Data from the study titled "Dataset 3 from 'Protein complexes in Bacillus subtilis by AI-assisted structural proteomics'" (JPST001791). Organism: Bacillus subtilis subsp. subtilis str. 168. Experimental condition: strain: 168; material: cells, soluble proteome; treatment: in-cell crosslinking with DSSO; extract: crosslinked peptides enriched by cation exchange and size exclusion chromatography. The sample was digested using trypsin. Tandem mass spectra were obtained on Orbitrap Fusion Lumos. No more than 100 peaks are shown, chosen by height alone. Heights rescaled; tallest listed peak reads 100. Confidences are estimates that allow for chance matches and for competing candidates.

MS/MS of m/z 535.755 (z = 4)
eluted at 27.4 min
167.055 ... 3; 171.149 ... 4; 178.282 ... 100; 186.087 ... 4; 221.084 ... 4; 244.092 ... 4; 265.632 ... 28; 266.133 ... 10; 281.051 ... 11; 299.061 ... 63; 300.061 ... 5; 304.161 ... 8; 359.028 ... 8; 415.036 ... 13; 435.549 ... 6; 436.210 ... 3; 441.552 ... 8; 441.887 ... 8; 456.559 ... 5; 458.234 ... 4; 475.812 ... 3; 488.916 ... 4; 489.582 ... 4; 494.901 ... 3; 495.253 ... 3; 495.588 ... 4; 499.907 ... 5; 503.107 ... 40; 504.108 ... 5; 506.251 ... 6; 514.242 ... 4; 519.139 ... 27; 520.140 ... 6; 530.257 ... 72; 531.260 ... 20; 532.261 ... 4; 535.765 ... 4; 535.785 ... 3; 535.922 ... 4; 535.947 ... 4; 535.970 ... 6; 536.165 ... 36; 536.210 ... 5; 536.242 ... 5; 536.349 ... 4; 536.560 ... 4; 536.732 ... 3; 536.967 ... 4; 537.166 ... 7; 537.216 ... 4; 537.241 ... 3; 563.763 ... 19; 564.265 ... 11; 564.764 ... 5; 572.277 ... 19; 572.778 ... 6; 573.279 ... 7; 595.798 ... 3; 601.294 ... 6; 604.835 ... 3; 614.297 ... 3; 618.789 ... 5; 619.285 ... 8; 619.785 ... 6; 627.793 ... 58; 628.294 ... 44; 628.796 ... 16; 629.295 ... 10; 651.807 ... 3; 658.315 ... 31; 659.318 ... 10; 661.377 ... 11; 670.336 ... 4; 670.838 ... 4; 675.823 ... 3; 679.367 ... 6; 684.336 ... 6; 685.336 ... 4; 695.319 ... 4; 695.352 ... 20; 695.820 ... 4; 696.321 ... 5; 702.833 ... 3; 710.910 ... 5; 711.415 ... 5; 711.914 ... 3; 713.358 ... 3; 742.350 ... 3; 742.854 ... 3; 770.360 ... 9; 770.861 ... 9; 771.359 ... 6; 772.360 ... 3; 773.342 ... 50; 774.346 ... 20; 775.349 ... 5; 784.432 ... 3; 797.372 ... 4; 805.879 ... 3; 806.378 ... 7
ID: KSGKGTAM(+15.99)AYDQIDGAPEER - fairly high, 90%
Modifications: oxidation on M8
Backbone bonds with an ion: 8 of 19
Source protein: Elongation factor Tu (tuf, P33166)
Residues: 39-58
Neutral mass: 2138.991 Da
Residues whose order the peaks leave open: K1-Y10, P17-E18, E19-R20
Fragment annotation: int DGA 244.092; y4^2+ 265.632; y4^2+ M+1 266.133; y2 304.161; b13^3+ 456.559; b14^3+ 494.901; b10^2+ 506.251; y4 530.257; y4 M+1 531.260; y4 M+2 532.261; b11^2+ 563.763; b11^2+ M+1 564.265; b11^2+ M+2 564.764; y5 601.294; b12-18^2+ 618.789; b12-17^2+ 619.285; b12-17^2+ M+1 619.785; b12^2+ 627.793; b12^2+ M+1 628.294; b12^2+ M+2 628.796; b12^2+ M+3 629.295; y6 658.315; y6 M+1 659.318; b13-17^2+ 675.823; b13^2+ 684.336; b15^2+ 770.360; b15^2+ M+1 770.861; b15^2+ M+2 771.359; y7 773.342; y7 M+1 774.346; y7 M+2 775.349; b9-64 784.432; b16-17^2+ 797.372; b16^2+ 805.879